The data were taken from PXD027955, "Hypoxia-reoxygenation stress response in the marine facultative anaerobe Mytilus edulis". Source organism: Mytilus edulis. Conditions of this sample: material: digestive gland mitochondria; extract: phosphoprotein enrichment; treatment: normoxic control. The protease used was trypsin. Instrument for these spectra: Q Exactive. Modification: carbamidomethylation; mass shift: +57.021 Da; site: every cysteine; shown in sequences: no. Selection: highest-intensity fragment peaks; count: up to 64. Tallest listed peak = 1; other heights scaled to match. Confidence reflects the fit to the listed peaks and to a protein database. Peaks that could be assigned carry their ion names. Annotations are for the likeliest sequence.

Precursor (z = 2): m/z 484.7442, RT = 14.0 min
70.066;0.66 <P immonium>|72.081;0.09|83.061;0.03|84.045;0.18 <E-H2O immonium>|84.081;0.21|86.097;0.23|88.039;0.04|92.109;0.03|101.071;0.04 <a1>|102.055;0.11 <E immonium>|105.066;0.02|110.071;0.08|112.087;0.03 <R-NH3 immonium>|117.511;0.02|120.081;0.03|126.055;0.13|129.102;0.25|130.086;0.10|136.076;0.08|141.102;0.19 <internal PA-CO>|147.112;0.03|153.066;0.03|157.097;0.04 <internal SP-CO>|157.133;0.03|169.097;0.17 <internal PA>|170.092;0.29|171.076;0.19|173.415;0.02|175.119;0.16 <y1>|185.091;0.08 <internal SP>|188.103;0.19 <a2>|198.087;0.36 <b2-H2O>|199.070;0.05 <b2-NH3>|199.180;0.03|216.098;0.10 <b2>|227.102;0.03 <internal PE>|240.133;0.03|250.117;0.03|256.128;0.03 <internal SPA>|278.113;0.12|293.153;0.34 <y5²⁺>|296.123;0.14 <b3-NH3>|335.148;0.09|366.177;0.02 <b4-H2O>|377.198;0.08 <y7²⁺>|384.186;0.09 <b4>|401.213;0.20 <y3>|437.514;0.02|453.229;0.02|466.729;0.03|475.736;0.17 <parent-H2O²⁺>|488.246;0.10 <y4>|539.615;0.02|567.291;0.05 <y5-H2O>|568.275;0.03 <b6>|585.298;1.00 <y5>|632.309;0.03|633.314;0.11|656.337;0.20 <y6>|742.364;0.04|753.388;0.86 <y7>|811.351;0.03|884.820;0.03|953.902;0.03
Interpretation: QSPAPSPER (very strong, 99%)
Modified residues: none; Formula: C40H65N13O15; Matched intensity: 69%; Bond coverage: 6 of 8; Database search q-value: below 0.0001; Species: Mytilus edulis; Precursor neutral mass: 967.474 Da; Stretches of unproven order: Q1-S2, P7-E8